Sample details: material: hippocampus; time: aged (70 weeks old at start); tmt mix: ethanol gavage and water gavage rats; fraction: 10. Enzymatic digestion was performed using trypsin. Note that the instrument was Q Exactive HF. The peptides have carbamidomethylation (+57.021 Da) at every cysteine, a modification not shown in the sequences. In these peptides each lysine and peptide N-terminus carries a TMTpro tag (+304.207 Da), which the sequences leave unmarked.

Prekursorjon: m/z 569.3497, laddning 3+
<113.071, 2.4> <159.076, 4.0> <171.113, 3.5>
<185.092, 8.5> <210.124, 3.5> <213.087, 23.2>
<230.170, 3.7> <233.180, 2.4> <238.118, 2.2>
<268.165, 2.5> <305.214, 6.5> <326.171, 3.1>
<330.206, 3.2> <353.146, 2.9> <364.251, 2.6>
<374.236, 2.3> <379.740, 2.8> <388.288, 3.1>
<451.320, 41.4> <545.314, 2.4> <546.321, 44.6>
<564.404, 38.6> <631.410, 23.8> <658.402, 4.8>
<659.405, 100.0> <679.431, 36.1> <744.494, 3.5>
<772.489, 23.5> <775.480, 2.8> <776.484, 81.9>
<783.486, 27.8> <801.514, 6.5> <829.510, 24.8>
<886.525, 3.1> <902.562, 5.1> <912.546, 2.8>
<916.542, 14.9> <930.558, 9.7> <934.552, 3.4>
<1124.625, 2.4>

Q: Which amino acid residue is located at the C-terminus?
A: Lysine, K.

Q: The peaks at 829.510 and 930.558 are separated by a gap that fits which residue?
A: A difference of 101.048 is observed; it matches threonine (T), residue mass 101.048.

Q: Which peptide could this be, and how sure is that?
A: SPGLLGTPDLK
Estimated probability: 0.99

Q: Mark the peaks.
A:
* 451.320 = y1
* 564.404 = y2
* 679.431 = y3
* 776.484 = y4
* 934.552 = y6
* 546.321 = b3
* 659.405 = b4
* 772.489 = b5
* 829.510 = b6
* 930.558 = b7
* 379.740 = y4-H2O²⁺
* 916.542 = y6-H2O
* 912.546 = b7-H2O
* 1124.625 = b9-H2O
* 364.251 = a1
* 631.410 = a4
* 744.494 = a5
* 801.514 = a6
* 902.562 = a7
* 159.076 = int. GT
* 171.113 = int. GL
* 185.092 = int. PD-CO
* 213.087 = int. PD
* 268.165 = int. PGL
* 326.171 = int. PDL
* 305.214 = cleaved tag

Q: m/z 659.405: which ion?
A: The m/z 659.405 peak is b4, meaning the first 4 residues (SPGL), charge 1+.

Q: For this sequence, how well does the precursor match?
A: The computed m/z is 569.3496; the error is therefore +0.1 ppm.